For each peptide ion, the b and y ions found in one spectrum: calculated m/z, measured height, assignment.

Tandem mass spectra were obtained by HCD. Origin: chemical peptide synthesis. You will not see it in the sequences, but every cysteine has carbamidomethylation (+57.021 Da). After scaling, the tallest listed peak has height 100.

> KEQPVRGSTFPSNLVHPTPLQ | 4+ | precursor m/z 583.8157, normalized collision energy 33
#1 147.076 : 100 "y1"
#2 258.145 : 2 "b2"
#3 260.160 : 5 "y2"
#4 357.213 : 4 "y3"
#5 386.203 : 3 "b3"
#6 458.261 : 1 "y4"
#7 483.256 : 2 "b4"
#8 492.267 : 6 "b9^2"
#9 565.801 : 18 "b10^2"
#10 584.313 : 15 "y16^3"
#11 593.316 : 23 "b16^3"
#12 614.328 : 2 "b11^2"
#13 625.667 : 2 "b17^3"
#14 657.844 : 3 "b12^2"
#15 659.350 : 30 "b18^3"
#16 691.701 : 3 "b19^3"
#17 692.373 : 3 "y6"
#18 714.865 : 9 "b13^2"
#19 729.395 : 10 "b20^3"
#20 771.407 : 9 "b14^2"
#21 820.941 : 14 "b15^2"
#22 875.965 : 2 "y16^2"
#23 889.471 : 12 "b16^2"
#24 988.521 : 1 "b18^2"
#25 1130.595 : 3 "b10"

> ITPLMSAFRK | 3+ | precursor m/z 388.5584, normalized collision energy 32
#1 147.113 : 38 "y1"
#2 215.139 : 24 "b2"
#3 312.192 : 2 "b3"
#4 426.742 : 2 "y7^2"
#5 450.282 : 11 "y3"
#6 475.268 : 14 "y8^2"
#7 521.319 : 11 "y4"
#8 525.792 : 3 "y9^2"
#9 608.352 : 61 "y5"
#10 739.392 : 100 "y6"
#11 852.476 : 50 "y7"

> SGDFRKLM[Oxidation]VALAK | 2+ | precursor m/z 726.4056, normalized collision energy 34
#1 145.061 : 6 "b2"
#2 147.113 : 100 "y1"
#3 218.150 : 68 "y2"
#4 260.088 : 14 "b3"
#5 331.234 : 38 "y3"
#6 402.271 : 24 "y4"
#7 476.239 : 12 "b8^2"
#8 525.774 : 12 "b9^2"
#9 561.292 : 34 "b10^2"
#10 563.257 : 6 "b5"
#11 596.865 : 30 "y10^2"
#12 617.834 : 18 "b11^2"
#13 653.353 : 10 "b12^2"
#14 691.352 : 14 "b6"
#15 804.436 : 8 "b7"
#16 951.472 : 18 "b8"
#17 1050.540 : 8 "b9"
#18 1121.577 : 10 "b10"
#19 1234.661 : 10 "b11"
#20 1305.698 : 8 "b12"

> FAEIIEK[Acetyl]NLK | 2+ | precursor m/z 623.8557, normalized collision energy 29
#1 147.113 : 7 "y1"
#2 219.113 : 65 "b2"
#3 260.197 : 4 "y2"
#4 348.155 : 66 "b3"
#5 374.240 : 11 "y3"
#6 393.740 : 10 "y6^2"
#7 450.282 : 3 "y7^2"
#8 461.239 : 17 "b4"
#9 514.803 : 3 "y8^2"
#10 544.345 : 22 "y4"
#11 574.324 : 2 "b5"
#12 673.388 : 54 "y5"
#13 786.472 : 100 "y6"
#14 899.556 : 50 "y7"
#15 1028.599 : 54 "y8"
#16 1099.636 : 16 "y9"

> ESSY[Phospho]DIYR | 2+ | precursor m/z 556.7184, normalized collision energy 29
#1 175.119 : 53 "y1"
#2 217.082 : 7 "b2"
#3 338.182 : 88 "y2"
#4 448.681 : 100 "y6^2"
#5 451.266 : 35 "y3"
#6 492.197 : 16 "y7^2"
#7 566.293 : 77 "y4"
#8 662.171 : 1 "b5"
#9 809.323 : 63 "y5"
#10 896.355 : 57 "y6"
#11 983.387 : 12 "y7"

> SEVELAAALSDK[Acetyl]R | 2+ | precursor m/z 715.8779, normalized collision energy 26
#1 175.119 : 5 "y1"
#2 217.082 : 31 "b2"
#3 316.150 : 20 "b3"
#4 345.224 : 20 "y2"
#5 445.193 : 30 "b4"
#6 460.251 : 16 "y3"
#7 493.785 : 1 "y9^2"
#8 547.283 : 52 "y4"
#9 558.277 : 16 "b5"
#10 607.841 : 2 "y11^2"
#11 629.314 : 16 "b6"
#12 660.367 : 53 "y5"
#13 700.351 : 15 "b7"
#14 731.405 : 70 "y6"
#15 771.388 : 20 "b8"
#16 802.442 : 100 "y7"
#17 873.479 : 98 "y8"
#18 884.472 : 6 "b9"
#19 986.563 : 39 "y9"
#20 1115.605 : 29 "y10"
#21 1214.674 : 8 "y11"

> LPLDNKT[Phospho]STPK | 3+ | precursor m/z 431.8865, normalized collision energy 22
#1 147.113 : 6 "y1"
#2 211.144 : 7 "b2"
#3 244.166 : 8 "y2"
#4 428.202 : 15 "y7^2"
#5 439.255 : 7 "b4"
#6 485.716 : 6 "y8^2"
#7 542.258 : 23 "y9^2"
#8 590.784 : 100 "y10^2"
#9 681.393 : 2 "b6"
#10 970.424 : 2 "y8"

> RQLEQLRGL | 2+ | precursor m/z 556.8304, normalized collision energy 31
#1 132.102 : 13 "y1"
#2 189.123 : 29 "y2"
#3 264.150 : 5 "b4^2"
#4 285.167 : 9 "b2"
#5 345.224 : 7 "y3"
#6 398.251 : 13 "b3"
#7 458.309 : 8 "y4"
#8 462.772 : 100 "b7^2"
#9 491.283 : 17 "b8^2"
#10 527.294 : 87 "b4"
#11 586.367 : 44 "y5"
#12 655.352 : 49 "b5"
#13 715.410 : 24 "y6"
#14 768.436 : 42 "b6"
#15 828.494 : 43 "y7"
#16 956.552 : 63 "y8"

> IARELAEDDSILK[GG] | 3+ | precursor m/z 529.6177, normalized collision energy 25
#1 185.128 : 3 "b2"
#2 187.624 : 1 "y2^2"
#3 244.166 : 3 "y3^2"
#4 261.156 : 100 "y1"
#5 287.682 : 2 "y4^2"
#6 292.182 : 3 "b5^2"
#7 327.700 : 5 "b6^2"
#8 341.230 : 2 "b3"
#9 374.240 : 98 "y2"
#10 392.222 : 10 "b7^2"
#11 449.735 : 12 "b8^2"
#12 467.230 : 1 "y7^2"
#13 470.272 : 5 "b4"
#14 487.324 : 12 "y3"
#15 507.249 : 22 "b9^2"
#16 550.765 : 32 "b10^2"
#17 574.356 : 9 "y4"
#18 583.356 : 14 "b5"
#19 607.307 : 5 "b11^2"
#20 654.393 : 27 "b6"
#21 663.849 : 2 "b12^2"
#22 689.383 : 6 "y5"
#23 701.862 : 3 "y11^2"
#24 737.381 : 13 "y12^2"
#25 783.436 : 14 "b7"
#26 804.410 : 12 "y6"
#27 898.463 : 6 "b8"
#28 933.452 : 6 "y7"
#29 1004.490 : 2 "y8"
#30 1013.490 : 8 "b9"
#31 1100.522 : 33 "b10"
#32 1213.606 : 15 "b11"

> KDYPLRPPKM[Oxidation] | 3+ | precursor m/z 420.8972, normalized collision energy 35
#1 166.053 : 53 "y1"
#2 244.129 : 6 "b2"
#3 244.631 : 2 "y4^2"
#4 294.148 : 3 "y2"
#5 387.219 : 5 "b6^2"
#6 391.201 : 3 "y3"
#7 407.193 : 6 "b3"
#8 427.749 : 100 "y7^2"
#9 435.745 : 4 "b7^2"
#10 484.272 : 4 "b8^2"
#11 488.254 : 20 "y4"
#12 504.245 : 2 "b4"
#13 509.281 : 13 "y8^2"
#14 548.319 : 3 "b9^2"
#15 566.795 : 7 "y9^2"
#16 617.329 : 2 "b5"
#17 644.355 : 8 "y5"
#18 757.439 : 10 "y6"
#19 854.492 : 24 "y7"
#20 967.536 : 7 "b8"

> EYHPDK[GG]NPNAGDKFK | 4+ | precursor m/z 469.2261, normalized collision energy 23
#1 147.113 : 2 "y1"
#2 211.642 : 1 "y3^2"
#3 292.824 : 6 "y8^3"
#4 293.113 : 1 "b2"
#5 294.181 : 2 "y2"
#6 297.666 : 3 "y5^2"
#7 333.184 : 4 "y6^2"
#8 390.206 : 2 "y7^2"
#9 411.551 : 6 "y10^3"
#10 422.276 : 3 "y3"
#11 430.172 : 3 "b3"
#12 438.732 : 100 "y8^2"
#13 442.698 : 2 "b6^2"
#14 449.893 : 5 "y11^3"
#15 482.244 : 28 "y12^3"
#16 495.754 : 18 "y9^2"
#17 499.720 : 3 "b7^2"
#18 527.930 : 9 "y13^3"
#19 537.303 : 3 "y4"
#20 576.597 : 4 "b14^3"
#21 582.285 : 8 "y14^3"
#22 594.325 : 18 "y5"
#23 665.362 : 15 "y6"
#24 722.863 : 2 "y12^2"
#25 779.405 : 3 "y7"

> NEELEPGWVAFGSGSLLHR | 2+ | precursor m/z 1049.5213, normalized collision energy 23
#1 175.119 : 15 "y1"
#2 244.093 : 16 "b2"
#3 312.178 : 11 "y2"
#4 373.135 : 34 "b3"
#5 425.262 : 10 "y3"
#6 486.219 : 37 "b4"
#7 538.346 : 2 "y4"
#8 615.262 : 94 "b5"
#9 682.399 : 4 "y6"
#10 742.394 : 94 "y14^2"
#11 769.432 : 3 "y7"
#12 806.915 : 18 "y15^2"
#13 826.453 : 27 "y8"
#14 863.457 : 19 "y16^2"
#15 927.979 : 20 "y17^2"
#16 955.416 : 21 "b8"
#17 973.521 : 20 "y9"
#18 1044.558 : 51 "y10"
#19 1054.484 : 27 "b9"
#20 1125.521 : 12 "b10"
#21 1143.627 : 33 "y11"
#22 1272.589 : 7 "b11"
#23 1386.728 : 3 "y13"
#24 1483.781 : 100 "y14"
#25 1612.823 : 9 "y15"

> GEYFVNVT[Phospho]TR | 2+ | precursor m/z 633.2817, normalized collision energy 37
#1 175.119 : 47 "y1"
#2 187.071 : 84 "b2"
#3 276.167 : 95 "y2"
#4 350.135 : 100 "b3"
#5 457.181 : 6 "y3"
#6 497.203 : 9 "b4"
#7 670.292 : 44 "y5"
#8 769.360 : 46 "y6"
#9 916.429 : 14 "y7"
#10 1079.492 : 3 "y8"